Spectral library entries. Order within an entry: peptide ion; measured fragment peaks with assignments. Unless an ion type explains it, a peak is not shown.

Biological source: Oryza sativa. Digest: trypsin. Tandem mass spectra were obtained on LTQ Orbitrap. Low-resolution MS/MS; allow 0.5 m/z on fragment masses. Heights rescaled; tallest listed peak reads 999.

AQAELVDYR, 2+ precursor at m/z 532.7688
183.1	78	b2-NH3
200.1	150	b2
271.3	99	b3
338.3	304	y2
383.2	32	b4-NH3
400.1	75	b4
453.2	293	y3
495.2	20	b5-H2O
497.2	33	y8 2+
513.1	150	b5
552.3	310	y4
612.1	154	b6
665.4	240	y5
710.3	34	b7-NH3
727.2	180	b7
794.4	242	y6
865.3	999	y7
Confidence: 0.99

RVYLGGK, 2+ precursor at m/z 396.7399
129.0	201	a1 or y1-H2O
147.1	140	y1
186.2	69	y2-H2O
204.1	101	y2
256.1	36	b2
261.3	190	y3
374.3	85	y4
387.7	323	parent-H2O 2+
419.3	106	b3
515.4	22	b4-NH3
532.3	459	b4
537.3	90	y5
561.3	33	a5
572.3	34	b5-NH3
589.4	553	b5
636.4	71	y6
646.4	999	b6
647.4	46	b6 isotope
Confidence: 0.99

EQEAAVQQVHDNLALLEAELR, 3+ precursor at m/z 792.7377
417.4	116	y3
440.2	73	b4-H2O
488.3	95	y4
511.1	139	b5-H2O
617.3	450	y5
628.4	169	b6
675.2	61	b12 2+
697.7	81	y12 2+
722.7	999	b13-H2O 2+
730.2	556	y6
732.3	136	b13 2+
758.3	904	b14-H2O 2+
767.3	293	b14 2+
824.1	190	b15 2+
843.6	302	y7
844.6	81	y7 isotope
871.3	413	b16-H2O 2+
875.1	287	y15 2+
896.5	103	y8-H2O
914.5	379	y8
915.5	199	y8 isotope
924.7	529	y16 2+
944.9	111	b17 2+
960.2	107	y17 2+
965.7	60	b9-H2O
980.4	206	b18 2+
995.5	90	y18 2+
1036.0	105	b19-H2O 2+
1044.9	219	b19 2+
1059.9	134	y19 2+
1515.7	55	b14-H2O
Confidence: 0.99

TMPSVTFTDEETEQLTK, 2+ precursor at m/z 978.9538
719.4	24	y6
848.4	23	y7
853.9	129	y15-H2O 2+
862.9	999	y15 2+
959.5	20	y8-H2O
1092.6	61	y9
1193.5	100	y10
1339.5	15	b12
1340.5	109	y11
1423.4	24	y12-H2O
1441.5	178	y12
1540.6	20	y13
1578.4	23	b14-H2O
1596.5	23	b14
1724.7	46	y15
Confidence: 0.99

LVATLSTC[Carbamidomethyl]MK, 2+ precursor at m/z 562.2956
185.1	63	a2
213.1	134	b2
385.1	52	b4
438.3	62	y3
456.4	61	y8 2+
470.3	65	a5
480.2	112	b5-H2O
498.3	189	b5
539.3	144	y4
553.4	618	parent-H2O 2+
585.3	999	b6
586.3	309	b6 isotope
626.4	444	y5
739.3	199	y6
840.4	201	y7
846.4	60	b8
911.4	808	y8
Confidence: 0.99